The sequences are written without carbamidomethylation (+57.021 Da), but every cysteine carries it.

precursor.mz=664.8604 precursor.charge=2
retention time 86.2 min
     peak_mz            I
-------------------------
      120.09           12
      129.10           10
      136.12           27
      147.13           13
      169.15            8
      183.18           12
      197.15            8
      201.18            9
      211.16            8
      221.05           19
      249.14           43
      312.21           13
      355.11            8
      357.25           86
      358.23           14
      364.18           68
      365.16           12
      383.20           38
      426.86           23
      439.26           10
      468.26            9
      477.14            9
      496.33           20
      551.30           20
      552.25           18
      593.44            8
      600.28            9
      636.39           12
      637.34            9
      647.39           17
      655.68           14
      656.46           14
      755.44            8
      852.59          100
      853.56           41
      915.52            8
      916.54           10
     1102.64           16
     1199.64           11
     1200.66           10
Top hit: [Formyl]-GYDLPVDAIPIK (75%)
Annotated peaks: 129.10 -> y(1)-18 | 136.12 -> imm Y | 147.13 -> y(1) | 221.05 -> a(2) | 249.14 -> b(2) | 357.25 -> y(3) | 358.23 -> y(3) isotope | 364.18 -> b(3) | 365.16 -> b(3) isotope | 426.86 -> y(8)^2 | 477.14 -> b(4) | 656.46 -> y(6) | 755.44 -> y(7) | 852.59 -> y(8) | 853.56 -> y(8) isotope

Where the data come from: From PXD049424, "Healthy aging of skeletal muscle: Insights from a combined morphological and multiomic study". Organism of origin: Homo sapiens. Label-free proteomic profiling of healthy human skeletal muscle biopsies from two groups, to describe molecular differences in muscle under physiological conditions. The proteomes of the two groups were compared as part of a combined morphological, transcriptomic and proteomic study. Recorded for this sample: material: skeletal muscle biopsy; clinical group: healthy (no neuromuscular disorder); extract: whole tissue protein lysate, tryptic digest. Cleavage enzyme: trypsin. Mass spectrometer Orbitrap Fusion Lumos, fragmentation HCD. Fragments were measured at unit resolution, so match them within 0.5 m/z.